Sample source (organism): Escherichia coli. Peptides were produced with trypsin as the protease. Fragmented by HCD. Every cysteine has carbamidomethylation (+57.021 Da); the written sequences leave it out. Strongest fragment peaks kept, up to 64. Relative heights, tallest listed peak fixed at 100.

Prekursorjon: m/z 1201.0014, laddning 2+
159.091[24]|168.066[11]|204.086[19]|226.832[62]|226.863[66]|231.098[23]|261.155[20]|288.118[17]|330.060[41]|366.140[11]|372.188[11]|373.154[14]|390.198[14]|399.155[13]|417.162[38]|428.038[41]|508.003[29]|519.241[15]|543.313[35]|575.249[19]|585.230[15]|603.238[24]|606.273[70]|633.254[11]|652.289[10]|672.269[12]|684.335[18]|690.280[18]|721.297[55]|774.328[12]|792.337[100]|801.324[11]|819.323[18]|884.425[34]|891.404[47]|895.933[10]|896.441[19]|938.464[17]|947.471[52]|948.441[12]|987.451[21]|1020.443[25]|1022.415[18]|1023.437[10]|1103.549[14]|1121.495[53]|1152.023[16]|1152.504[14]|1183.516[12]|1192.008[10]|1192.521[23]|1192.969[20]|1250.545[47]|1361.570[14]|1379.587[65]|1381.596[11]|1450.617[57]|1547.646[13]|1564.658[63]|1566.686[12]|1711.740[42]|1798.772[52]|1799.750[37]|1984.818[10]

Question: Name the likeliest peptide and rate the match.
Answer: TEGEWSFNAEETEVADSEENK - 0.99

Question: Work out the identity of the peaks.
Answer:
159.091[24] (Imm-W)|168.066[11] (unassigned)|204.086[19] (unassigned)|226.832[62] (unassigned)|226.863[66] (unassigned)|231.098[23] (b2)|261.155[20] (y2)|288.118[17] (b3)|330.060[41] (unassigned)|366.140[11] (unassigned)|372.188[11] (y3-H2O)|373.154[14] (internal-GEW)|390.198[14] (y3)|399.155[13] (b4-H2O)|417.162[38] (b4)|428.038[41] (unassigned)|508.003[29] (unassigned)|519.241[15] (y4)|543.313[35] (unassigned)|575.249[19] (a5)|585.230[15] (b5-H2O)|603.238[24] (b5)|606.273[70] (y5)|633.254[11] (unassigned)|652.289[10] (unassigned)|672.269[12] (b6-H2O)|684.335[18] (unassigned)|690.280[18] (b6)|721.297[55] (y6)|774.328[12] (y7-H2O)|792.337[100] (y7)|801.324[11] (unassigned)|819.323[18] (b7-H2O)|884.425[34] (unassigned)|891.404[47] (y8)|895.933[10] (unassigned)|896.441[19] (unassigned)|938.464[17] (unassigned)|947.471[52] (unassigned)|948.441[12] (unassigned)|987.451[21] (unassigned)|1020.443[25] (y9)|1022.415[18] (b9)|1023.437[10] (unassigned)|1103.549[14] (unassigned)|1121.495[53] (y10)|1152.023[16] (unassigned)|1152.504[14] (unassigned)|1183.516[12] (unassigned)|1192.008[10] (precursor-H2O 2+)|1192.521[23] (unassigned)|1192.969[20] (unassigned)|1250.545[47] (y11)|1361.570[14] (y12-H2O)|1379.587[65] (y12)|1381.596[11] (unassigned)|1450.617[57] (y13)|1547.646[13] (y14-NH3)|1564.658[63] (y14)|1566.686[12] (unassigned)|1711.740[42] (y15)|1798.772[52] (y16)|1799.750[37] (unassigned)|1984.818[10] (y17)

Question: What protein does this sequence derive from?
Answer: Type I restriction enzyme EcoKI methylase subunit (hsdM, P08957), residues 416 to 436.